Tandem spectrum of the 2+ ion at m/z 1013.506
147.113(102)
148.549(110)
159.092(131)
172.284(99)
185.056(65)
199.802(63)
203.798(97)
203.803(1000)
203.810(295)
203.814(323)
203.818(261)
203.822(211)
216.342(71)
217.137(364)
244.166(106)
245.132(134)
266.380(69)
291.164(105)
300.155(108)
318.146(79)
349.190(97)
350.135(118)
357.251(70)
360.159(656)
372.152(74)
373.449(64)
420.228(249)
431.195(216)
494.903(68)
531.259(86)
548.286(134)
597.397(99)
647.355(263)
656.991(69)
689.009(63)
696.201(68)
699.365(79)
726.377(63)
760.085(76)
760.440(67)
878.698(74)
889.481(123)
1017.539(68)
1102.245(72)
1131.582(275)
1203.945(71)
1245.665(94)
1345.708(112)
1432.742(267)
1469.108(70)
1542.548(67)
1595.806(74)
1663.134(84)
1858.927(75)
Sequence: MLDAYSTINQEVLQAMAK, probability 0.95
Modifications: none
Elemental formula: C87H144N22O29S2
Theoretical neutral mass: 2024.9911 Da
Backbone bonds with an ion: 13 of 17
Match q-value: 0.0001
Measured neutral mass: 2024.997 Da
Order taken from the database: M1-L2, T7-I8, V12-L13, M16-A17
Ions assigned:
y1	147.113
a2	217.137
b2	245.132
int. LDA	300.155
y3	349.190
int. DAY	350.135
b3	360.159
int. NQE	372.152
y4	420.228
b4	431.195
y5-NH3	531.259
y5	548.286
y7	760.440
y8	889.481
y9	1017.539
y10	1131.582
y12	1345.708
y13	1432.742
y14	1595.806

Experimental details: Digestion: trypsin. The data come from Q Exactive.